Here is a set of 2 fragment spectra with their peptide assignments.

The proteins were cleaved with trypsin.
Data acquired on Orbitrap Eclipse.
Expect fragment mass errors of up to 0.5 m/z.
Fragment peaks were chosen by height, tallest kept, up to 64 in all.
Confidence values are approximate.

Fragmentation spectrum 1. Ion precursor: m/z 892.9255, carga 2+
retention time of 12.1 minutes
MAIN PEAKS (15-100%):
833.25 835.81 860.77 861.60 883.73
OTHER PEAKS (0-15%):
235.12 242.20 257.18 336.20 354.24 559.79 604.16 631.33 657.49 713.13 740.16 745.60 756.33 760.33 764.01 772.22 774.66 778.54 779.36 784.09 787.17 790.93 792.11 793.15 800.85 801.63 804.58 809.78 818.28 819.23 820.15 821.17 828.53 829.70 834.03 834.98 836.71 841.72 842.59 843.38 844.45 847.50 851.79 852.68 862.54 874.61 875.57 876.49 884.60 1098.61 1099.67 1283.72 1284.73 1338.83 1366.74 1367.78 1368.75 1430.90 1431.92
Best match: IQAQEDREKGQM[Oxidation]PHT selected as M+1
Certainty: very strong, 99%
Close rivals: nothing close
PTMs: oxidation on M12; Share of listed intensity explained: 19%; Backbone bonds with an ion: 7 of 14; Order not fixed by the main ion series: A3-K9, G10-Q11
Fragment assignments: [(835.81, "y14^2+"), (833.25, "b14^2+"), (883.73, "precursor-18^2+"), (354.24, "y3"), (336.20, "y3-18"), (257.18, "y2"), (1098.61, "b9"), (1283.72, "b11"), (242.20, "b2")]

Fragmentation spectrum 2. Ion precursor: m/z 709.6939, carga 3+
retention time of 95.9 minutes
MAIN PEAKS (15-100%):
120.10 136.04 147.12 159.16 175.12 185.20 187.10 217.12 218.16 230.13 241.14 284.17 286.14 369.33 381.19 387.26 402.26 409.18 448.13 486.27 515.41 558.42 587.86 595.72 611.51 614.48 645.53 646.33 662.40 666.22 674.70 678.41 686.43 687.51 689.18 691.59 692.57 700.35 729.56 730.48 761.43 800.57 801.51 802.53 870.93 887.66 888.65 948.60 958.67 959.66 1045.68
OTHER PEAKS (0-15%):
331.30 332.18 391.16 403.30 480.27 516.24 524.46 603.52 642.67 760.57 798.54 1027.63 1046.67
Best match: N[Deamidated]AVTQFVSSM[Oxidation]SASADVLALAK
Certainty: very strong, 98%
Close rivals: nothing close
PTMs: deamidation on N1 and oxidation on M10; Share of listed intensity explained: 49%; Backbone bonds with an ion: 16 of 20; Order not fixed by the main ion series: N1-A2, Q5-F6, S8-M10
Fragment assignments: [(887.66, "y9"), (1045.68, "y11"), (729.56, "y7"), (888.65, "y9 13C"), (159.16, "a2"), (120.10, "imm. F"), (187.10, "b2"), (515.41, "y5"), (761.43, "b7"), (800.57, "y8"), (662.40, "b6"), (402.26, "y4"), (614.48, "y6"), (387.26, "b4"), (870.93, "y17^2+"), (958.67, "y10"), (218.16, "y2"), (286.14, "b3"), (730.48, "y7 13C"), (147.12, "y1"), (959.66, "y10 13C"), (1046.67, "y11 13C"), (516.24, "y5 13C"), (331.30, "y3")]